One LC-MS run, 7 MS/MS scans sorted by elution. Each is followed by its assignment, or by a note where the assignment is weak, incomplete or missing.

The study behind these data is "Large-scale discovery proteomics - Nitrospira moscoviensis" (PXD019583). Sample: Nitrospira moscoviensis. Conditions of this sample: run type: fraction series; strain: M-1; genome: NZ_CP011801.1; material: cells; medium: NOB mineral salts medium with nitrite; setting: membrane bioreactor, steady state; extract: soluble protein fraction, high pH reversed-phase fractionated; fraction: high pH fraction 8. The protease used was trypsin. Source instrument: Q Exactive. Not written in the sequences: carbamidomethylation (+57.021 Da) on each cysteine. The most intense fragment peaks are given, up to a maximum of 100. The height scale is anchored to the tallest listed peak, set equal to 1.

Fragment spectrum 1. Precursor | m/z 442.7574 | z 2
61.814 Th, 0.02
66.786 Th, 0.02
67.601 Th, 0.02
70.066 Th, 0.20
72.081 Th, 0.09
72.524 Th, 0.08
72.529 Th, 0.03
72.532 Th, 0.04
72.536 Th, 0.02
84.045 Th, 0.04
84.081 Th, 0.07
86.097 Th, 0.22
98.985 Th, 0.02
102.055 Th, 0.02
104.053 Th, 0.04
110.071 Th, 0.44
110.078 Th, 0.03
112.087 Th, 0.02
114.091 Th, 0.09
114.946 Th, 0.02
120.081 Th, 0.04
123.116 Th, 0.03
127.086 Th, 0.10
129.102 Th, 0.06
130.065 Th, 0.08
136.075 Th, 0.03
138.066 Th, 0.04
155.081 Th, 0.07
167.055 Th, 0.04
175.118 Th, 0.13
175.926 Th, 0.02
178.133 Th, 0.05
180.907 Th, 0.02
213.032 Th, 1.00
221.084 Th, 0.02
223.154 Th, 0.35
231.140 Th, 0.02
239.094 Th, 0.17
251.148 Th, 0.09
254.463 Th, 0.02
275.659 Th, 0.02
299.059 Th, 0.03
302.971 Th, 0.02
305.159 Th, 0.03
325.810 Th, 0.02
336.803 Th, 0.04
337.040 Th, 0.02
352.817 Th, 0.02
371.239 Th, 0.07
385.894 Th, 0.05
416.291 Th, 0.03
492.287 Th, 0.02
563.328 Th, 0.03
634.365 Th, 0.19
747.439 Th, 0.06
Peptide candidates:
1. HIAAGLFR | 0.99
Molecular formula: C41H65N13O9
Backbone bonds with an ion: 5 of 7
Protein's organism: Nitrospira moscoviensis
Labelled peaks:
imm(L/I) 86.097
imm(H) 110.071
imm(R-NH3) 112.087
imm(F) 120.081
y1 175.118
a2 223.154
b2 251.148
y2-NH3 305.159
y4 492.287
b6 563.328
y6 634.365
y7 747.439

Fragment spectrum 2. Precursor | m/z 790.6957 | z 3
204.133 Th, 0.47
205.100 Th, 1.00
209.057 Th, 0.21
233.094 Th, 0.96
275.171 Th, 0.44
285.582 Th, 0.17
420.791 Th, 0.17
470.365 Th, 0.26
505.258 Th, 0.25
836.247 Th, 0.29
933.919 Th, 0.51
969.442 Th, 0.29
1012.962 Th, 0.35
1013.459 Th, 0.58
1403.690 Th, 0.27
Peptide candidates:
1. TMISAGGYADTRPVESNDTEAGK | 0.90
Molecular formula: C97H156N28O39S
Backbone bonds with an ion: 8 of 22
Protein's organism: Nitrospira moscoviensis
Labelled peaks:
y2 204.133
a2 205.100
b2 233.094
y3 275.171
y5 505.258
y18^2 933.919
y19^2 969.442
y20^2 1012.962
y20^2 M+1 1013.459
y13 1403.690

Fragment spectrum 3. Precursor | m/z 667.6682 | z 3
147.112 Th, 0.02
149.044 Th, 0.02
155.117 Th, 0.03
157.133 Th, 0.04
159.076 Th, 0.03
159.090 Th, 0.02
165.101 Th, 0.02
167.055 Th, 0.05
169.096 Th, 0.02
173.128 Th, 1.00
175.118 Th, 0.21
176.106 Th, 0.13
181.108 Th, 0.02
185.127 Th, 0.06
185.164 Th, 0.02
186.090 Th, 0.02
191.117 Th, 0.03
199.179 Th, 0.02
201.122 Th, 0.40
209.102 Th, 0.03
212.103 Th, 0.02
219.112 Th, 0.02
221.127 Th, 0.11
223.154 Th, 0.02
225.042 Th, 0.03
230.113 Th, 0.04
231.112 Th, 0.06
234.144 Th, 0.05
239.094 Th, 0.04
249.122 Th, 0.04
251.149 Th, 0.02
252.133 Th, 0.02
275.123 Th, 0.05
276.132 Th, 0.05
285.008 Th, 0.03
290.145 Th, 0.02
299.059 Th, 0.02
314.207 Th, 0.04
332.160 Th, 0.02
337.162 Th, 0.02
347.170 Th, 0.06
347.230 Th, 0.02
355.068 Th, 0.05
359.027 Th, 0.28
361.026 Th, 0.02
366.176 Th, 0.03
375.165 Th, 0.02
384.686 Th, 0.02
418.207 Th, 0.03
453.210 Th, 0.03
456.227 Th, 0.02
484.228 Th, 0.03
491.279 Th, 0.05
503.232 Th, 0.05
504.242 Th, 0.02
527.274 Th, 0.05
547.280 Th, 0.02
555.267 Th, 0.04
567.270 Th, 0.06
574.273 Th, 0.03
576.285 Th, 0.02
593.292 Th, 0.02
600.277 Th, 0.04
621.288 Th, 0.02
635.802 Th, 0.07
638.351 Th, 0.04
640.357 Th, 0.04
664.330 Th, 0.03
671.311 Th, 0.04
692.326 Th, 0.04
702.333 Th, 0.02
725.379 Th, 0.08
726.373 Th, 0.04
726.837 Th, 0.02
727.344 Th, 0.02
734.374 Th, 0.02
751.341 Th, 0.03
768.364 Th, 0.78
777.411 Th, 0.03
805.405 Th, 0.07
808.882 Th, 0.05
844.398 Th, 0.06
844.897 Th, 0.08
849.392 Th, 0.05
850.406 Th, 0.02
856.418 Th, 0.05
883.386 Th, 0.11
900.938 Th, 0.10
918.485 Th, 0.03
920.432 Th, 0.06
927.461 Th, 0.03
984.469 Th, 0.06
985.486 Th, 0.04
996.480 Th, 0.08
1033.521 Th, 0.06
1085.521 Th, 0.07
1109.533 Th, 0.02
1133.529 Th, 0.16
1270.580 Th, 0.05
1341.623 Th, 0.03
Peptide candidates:
1. TVIAFQAHHIDPAFYDR | 0.99
Molecular formula: C93H133N25O25
Backbone bonds with an ion: 14 of 16
Protein's organism: Nitrospira moscoviensis
Labelled peaks:
int IA-CO 157.133
int PA 169.096
a2 173.128
y1 175.118
int AH-CO 181.108
int IA 185.127
int AF-CO 191.117
b2 201.122
int AH 209.102
int AF 219.112
int HI-CO 223.154
int HI 251.149
int HH 275.123
int FQ 276.132
y2 290.145
b3 314.207
int QAH 337.162
int AFQ 347.170
int HID 366.176
y6^2 384.686
int AFQA 418.207
y3 453.210
int FQAH 484.228
int HHID 503.232
y9^2 567.270
y4 600.277
y10^2 635.802
y5 671.311
y12-NH3^2 726.837
y12-NH3^2 M+1 727.344
y6-NH3 751.341
y6 768.364
y13^2 808.882
y14^2 844.398
y14^2 M+1 844.897
b15^2 856.418
y7 883.386
y15^2 900.938
y8 996.480
y9 1133.529
y10 1270.580
y11 1341.623

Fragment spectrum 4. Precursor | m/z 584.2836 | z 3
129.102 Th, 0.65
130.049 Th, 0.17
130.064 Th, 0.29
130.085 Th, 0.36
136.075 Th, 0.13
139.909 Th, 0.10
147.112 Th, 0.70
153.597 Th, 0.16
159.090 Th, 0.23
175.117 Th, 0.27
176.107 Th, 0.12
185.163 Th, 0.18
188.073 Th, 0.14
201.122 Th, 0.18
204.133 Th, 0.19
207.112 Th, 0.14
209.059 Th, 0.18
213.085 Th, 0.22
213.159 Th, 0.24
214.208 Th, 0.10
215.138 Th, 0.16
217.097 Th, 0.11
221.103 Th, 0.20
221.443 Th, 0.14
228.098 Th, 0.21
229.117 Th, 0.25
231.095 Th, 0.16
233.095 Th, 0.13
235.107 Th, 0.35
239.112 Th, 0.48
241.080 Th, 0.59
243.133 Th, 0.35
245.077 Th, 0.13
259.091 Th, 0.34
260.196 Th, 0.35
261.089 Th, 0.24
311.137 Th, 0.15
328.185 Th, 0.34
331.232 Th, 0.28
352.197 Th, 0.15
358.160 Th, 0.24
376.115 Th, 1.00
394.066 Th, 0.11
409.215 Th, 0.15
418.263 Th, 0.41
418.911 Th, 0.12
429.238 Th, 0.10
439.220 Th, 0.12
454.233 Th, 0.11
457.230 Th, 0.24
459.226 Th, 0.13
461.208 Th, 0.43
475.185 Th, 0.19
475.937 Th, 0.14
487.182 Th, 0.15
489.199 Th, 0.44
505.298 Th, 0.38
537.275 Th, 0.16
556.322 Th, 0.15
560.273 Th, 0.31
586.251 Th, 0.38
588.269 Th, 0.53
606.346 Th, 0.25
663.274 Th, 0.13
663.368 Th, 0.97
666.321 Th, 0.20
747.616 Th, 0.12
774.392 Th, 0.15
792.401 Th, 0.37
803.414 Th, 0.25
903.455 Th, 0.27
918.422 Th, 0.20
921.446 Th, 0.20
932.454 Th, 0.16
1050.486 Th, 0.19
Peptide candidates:
1. MEDLVIEEEGTSSALK | 0.99
Molecular formula: C73H123N17O30S
Backbone bonds with an ion: 14 of 15
Protein's organism: Nitrospira moscoviensis
Labelled peaks:
y1-H2O 129.102
y1-NH3 130.085
y1 147.112
y4-NH3^2 201.122
a2 233.095
y2 260.196
b2 261.089
int DLV 328.185
y3 331.232
int EDL 358.160
b3 376.115
y4 418.263
int EDLV 457.230
a4 461.208
b4 489.199
y5 505.298
a5 560.273
b5 588.269
y6 606.346
y7 663.368
y8-H2O 774.392
y8 792.401
y9 921.446
y10 1050.486

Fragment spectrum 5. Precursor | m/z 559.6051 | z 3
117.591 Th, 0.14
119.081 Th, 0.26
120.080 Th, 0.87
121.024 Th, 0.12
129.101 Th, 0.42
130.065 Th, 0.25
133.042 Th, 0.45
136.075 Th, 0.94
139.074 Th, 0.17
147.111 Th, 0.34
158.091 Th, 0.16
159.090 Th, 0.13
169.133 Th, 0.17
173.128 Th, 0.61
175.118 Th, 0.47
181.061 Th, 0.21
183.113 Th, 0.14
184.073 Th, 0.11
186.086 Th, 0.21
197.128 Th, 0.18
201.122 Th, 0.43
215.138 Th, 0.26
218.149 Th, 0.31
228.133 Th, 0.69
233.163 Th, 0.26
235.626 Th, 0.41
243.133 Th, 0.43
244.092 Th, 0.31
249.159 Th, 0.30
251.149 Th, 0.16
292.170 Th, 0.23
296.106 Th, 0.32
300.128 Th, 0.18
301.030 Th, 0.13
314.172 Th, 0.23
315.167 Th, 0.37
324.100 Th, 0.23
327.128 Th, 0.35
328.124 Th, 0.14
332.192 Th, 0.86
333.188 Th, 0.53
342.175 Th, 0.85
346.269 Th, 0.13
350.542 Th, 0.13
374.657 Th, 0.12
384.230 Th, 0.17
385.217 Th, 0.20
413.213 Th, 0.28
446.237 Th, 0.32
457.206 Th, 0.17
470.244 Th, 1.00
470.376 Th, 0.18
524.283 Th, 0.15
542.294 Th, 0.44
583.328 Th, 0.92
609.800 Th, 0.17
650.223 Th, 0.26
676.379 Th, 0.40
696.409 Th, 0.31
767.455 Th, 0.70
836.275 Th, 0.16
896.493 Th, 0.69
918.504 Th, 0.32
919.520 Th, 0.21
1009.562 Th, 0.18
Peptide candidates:
1. QDTCYIEAIIHASR | 0.99
Molecular formula: C71H113N21O24S
Backbone bonds with an ion: 9 of 13
Protein's organism: Nitrospira moscoviensis
Labelled peaks:
imm(C(cam)) 133.042
imm(Y) 136.075
y1-NH3 158.091
y1 175.118
y4^2 235.626
b2 244.092
y5^2 292.170
int IEA 314.172
b3-H2O 327.128
y3 333.188
y7^2 384.230
y4 470.244
y5 583.328
b5-H2O 650.223
y6 696.409
y7 767.455
y8 896.493
y9 1009.562

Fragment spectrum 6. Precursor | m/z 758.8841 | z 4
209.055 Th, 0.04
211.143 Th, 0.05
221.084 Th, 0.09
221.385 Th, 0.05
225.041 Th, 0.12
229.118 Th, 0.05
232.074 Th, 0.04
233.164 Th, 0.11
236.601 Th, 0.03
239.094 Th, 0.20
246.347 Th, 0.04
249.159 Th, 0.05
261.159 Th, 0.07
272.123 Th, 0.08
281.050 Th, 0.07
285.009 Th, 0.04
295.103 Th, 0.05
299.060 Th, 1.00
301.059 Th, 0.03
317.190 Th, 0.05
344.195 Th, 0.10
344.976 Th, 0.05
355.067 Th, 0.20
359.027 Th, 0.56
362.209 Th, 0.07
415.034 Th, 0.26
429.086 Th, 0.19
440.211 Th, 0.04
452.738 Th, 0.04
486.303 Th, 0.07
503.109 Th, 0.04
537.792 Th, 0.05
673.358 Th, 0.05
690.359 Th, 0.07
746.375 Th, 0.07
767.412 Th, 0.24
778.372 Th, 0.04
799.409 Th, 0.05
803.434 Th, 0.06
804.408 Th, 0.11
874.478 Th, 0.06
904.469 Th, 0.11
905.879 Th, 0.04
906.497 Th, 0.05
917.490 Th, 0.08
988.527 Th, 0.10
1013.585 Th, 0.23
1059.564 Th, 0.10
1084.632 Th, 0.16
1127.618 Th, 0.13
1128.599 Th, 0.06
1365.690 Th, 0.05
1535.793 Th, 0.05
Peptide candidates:
1. LDACYIRPLVYIGYGAM(ox)GVHPGNNPIR | 0.60
Labelled peaks:
b2 229.118
y8^2 452.738
y15-CH4SO^2 746.375
y7 767.412
y15^2 778.372
y8 904.469

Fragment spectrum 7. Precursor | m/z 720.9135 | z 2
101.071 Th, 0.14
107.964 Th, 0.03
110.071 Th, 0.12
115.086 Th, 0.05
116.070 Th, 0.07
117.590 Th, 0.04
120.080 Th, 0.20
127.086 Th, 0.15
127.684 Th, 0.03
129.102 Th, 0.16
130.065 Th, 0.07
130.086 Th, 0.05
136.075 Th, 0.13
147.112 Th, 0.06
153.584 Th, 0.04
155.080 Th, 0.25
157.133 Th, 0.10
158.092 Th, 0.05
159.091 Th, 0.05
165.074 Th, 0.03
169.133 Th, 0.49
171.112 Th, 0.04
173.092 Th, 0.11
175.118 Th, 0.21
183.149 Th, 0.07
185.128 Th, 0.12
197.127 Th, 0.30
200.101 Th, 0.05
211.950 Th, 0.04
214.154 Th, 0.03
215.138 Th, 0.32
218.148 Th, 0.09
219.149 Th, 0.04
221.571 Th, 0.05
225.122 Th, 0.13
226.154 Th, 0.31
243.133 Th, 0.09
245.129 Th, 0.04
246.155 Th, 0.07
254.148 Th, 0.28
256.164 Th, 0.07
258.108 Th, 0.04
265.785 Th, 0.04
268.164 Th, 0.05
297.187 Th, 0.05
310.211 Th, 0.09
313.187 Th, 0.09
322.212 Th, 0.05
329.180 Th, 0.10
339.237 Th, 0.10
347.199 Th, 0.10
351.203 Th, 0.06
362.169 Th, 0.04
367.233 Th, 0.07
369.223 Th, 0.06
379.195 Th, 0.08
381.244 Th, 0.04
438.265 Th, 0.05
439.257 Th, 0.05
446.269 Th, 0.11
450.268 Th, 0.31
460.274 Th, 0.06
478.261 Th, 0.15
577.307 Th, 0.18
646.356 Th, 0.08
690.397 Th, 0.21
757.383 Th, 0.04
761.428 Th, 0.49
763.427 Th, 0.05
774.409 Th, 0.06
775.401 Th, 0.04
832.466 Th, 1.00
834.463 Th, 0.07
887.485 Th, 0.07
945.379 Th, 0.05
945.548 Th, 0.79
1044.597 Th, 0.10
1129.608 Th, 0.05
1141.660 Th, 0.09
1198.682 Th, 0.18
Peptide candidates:
1. ELGPVLAALMVTAR | 0.99
Molecular formula: C64H113N17O18S
Backbone bonds with an ion: 11 of 13
Protein's organism: Nitrospira moscoviensis
Labelled peaks:
int GP-CO 127.086
int GP 155.080
int LA-CO 157.133
y1-NH3 158.092
int PV-CO 169.133
int LG 171.112
int TA 173.092
y1 175.118
int LA 185.128
int PV 197.127
a2 215.138
b2-H2O 225.122
b2 243.133
int LM 245.129
y2 246.155
int GPV 254.148
int LAA 256.164
int LGP 268.164
int PVL 310.211
y3 347.199
int LGPV 367.233
b4-H2O 379.195
int PVLA 381.244
y4 446.269
b5-H2O 478.261
y5 577.307
y6 690.397
y7 761.428
y8 832.466
y9 945.548
y11 1141.660
y12 1198.682